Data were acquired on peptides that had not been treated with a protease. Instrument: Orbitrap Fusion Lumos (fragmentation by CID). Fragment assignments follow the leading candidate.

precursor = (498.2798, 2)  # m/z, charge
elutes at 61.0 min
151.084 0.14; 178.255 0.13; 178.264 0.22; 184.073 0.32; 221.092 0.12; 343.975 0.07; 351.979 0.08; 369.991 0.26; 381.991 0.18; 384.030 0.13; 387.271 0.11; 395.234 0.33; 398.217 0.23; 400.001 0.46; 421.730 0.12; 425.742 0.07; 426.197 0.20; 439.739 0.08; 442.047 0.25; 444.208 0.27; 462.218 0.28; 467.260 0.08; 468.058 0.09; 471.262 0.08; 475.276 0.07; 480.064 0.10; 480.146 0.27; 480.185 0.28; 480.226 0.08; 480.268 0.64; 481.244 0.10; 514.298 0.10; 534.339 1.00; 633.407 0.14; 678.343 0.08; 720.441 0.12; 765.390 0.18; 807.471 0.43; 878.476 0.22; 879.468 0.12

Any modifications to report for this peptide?
No reportable modification.

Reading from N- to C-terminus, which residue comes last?
That is valine (V).

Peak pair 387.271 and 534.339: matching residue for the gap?
For a gap of 147.068, the match is phenylalanine (F), with residue mass 147.068.

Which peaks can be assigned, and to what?
ion	m/z
y3 +RLV	387.271
y4 +F	534.339
y5 +V	633.407
y6 +S	720.441
y7 +S	807.471
b5	462.218
b7 +FR	765.390
b8 +L	878.476
b8++	439.739
y7-H2O++	395.234
b5-H2O	444.208

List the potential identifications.
#1 STSSVFRLV	0.99

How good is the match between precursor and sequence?
+0.3 ppm, based on a calculated m/z of 498.2796.

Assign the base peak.
m/z 534.339 is labelled y4, which refers to the last 4 residues (FRLV), charge 1+.

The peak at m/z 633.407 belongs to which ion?
For m/z 633.407, the assignment is y5: the last 5 residues (VFRLV), charge 1+.